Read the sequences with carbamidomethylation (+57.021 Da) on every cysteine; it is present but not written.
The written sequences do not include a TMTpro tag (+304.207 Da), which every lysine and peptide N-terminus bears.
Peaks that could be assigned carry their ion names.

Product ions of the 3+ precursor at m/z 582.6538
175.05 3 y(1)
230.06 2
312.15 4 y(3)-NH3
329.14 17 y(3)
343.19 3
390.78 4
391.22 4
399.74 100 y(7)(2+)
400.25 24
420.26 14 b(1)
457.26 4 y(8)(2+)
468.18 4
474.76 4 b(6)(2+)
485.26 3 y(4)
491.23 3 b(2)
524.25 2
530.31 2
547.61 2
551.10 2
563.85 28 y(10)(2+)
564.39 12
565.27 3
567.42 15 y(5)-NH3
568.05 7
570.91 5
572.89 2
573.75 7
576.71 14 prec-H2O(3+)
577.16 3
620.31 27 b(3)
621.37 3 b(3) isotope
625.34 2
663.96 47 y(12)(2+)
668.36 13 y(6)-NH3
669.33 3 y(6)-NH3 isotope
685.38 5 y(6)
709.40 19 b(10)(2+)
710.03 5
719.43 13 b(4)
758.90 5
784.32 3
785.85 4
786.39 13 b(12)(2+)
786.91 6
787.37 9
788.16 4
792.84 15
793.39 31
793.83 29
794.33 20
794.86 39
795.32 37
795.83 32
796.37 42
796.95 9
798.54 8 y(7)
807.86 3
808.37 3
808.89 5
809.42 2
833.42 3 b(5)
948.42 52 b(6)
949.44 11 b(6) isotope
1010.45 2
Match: DAEVNDLTVRPGR, 99%
Monoisotopic mass: 1744.9393 Da
Cleavages seen: 10 of 12
Neutral mass: 1744.940 Da
Stretches of unproven order: T8-V9, P11-G12

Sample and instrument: Sample origin: Streptomyces formicae. Conditions of this sample: material: whole-cell biomass; medium: SFM agar; time: 5 days growth. Protease: trypsin. The peptide ions were fragmented by CID; the mass spectrometer was Orbitrap Eclipse. Expect fragment mass errors of up to 0.5 m/z.